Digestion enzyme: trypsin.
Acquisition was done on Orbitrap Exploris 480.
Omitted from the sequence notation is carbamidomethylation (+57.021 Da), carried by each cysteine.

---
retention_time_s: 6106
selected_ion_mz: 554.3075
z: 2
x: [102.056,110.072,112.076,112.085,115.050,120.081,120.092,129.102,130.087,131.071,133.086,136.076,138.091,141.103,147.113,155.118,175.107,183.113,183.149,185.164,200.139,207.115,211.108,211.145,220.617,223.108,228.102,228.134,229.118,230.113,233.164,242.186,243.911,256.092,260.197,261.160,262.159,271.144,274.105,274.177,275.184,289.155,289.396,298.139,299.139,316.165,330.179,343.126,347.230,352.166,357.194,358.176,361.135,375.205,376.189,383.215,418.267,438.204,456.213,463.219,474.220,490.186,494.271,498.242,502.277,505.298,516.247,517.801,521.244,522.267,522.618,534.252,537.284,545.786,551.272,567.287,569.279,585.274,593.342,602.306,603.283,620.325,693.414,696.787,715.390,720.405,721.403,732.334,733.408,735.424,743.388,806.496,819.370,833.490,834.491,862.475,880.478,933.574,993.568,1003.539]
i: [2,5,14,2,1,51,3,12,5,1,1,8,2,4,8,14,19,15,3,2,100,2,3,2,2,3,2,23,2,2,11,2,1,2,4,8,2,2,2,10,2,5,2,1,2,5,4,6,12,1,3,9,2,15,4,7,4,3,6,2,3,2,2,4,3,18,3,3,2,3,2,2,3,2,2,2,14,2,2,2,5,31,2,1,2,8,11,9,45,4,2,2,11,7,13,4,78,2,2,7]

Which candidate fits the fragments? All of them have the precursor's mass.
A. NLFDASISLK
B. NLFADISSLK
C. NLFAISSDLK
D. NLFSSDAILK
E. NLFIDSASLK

Best fit: E
How many b and y ions match? 9 for A, 9 for B, 7 for C, 7 for D and 11 for E.

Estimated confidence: 0.99
Fragment ions:
  120.08 imm F
  129.10 y1-H2O
  130.09 y1-NH3
  147.11 y1
  200.14 a2
  211.11 b2-NH3
  228.13 b2
  229.12 internal-ID
  233.16 internal-LF-CO
  242.19 y2-H2O
  256.09 internal-DSA-H2O
  260.20 y2
  261.16 internal-LF
  274.11 internal-DSA
  347.23 y3
  357.19 b3-H2O
  358.18 b3-NH3
  361.14 internal-DSAS
  375.21 b3
  376.19 internal-FID
  418.27 y4
  463.22 internal-FIDS
  505.30 y5
  620.33 y6
  733.41 y7
  862.48 y8-H2O
  880.48 y8
  993.57 y9